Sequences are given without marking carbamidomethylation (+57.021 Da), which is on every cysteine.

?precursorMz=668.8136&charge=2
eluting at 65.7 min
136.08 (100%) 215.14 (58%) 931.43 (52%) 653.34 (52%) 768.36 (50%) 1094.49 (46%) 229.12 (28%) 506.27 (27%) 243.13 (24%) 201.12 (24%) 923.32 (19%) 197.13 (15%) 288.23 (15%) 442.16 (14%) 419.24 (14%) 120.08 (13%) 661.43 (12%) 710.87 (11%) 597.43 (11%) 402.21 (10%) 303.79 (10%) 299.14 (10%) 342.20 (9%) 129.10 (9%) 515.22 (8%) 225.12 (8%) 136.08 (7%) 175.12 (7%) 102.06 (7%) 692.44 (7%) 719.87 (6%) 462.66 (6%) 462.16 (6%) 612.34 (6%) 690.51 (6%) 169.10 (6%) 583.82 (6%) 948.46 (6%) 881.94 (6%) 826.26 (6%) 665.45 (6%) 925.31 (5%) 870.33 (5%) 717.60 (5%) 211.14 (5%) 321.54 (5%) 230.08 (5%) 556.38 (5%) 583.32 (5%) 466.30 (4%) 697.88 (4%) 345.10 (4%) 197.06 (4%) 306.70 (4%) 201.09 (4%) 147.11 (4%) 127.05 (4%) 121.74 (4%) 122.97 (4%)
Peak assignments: y1 = 175.12, y3 = 419.24, y4 = 506.27, y5 = 653.34, y6 = 768.36, y7 = 931.43, y8 = 1094.49, b2 = 243.13, y3-NH3 = 402.21, b2-H2O = 225.12, a1 = 102.06, a2 = 215.14, YYD internal = 442.16, imm. F = 120.08, imm. Y = 136.08
Candidates, best first:
1) ELYYDFSPFR	99%
Modifications: none; Calculated monoisotopic mass: 1335.6136 Da; Protein: DELTA-actitoxin-Afr1c (A0A515MEN7); Position in protein: 135-144; Observed mass: 1335.613 Da; Cleavage: one end was not made by the enzyme; Residues the ladder does not order: E1-L2, P8-F9

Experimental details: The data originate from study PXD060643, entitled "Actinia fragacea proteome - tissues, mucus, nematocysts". The specimen is from Actinia fragacea. The sample: extract: SDT buffer protein extract, trypsin digest. Enzyme used for proteolysis: trypsin. These are HCD spectra acquired on Q Exactive HF.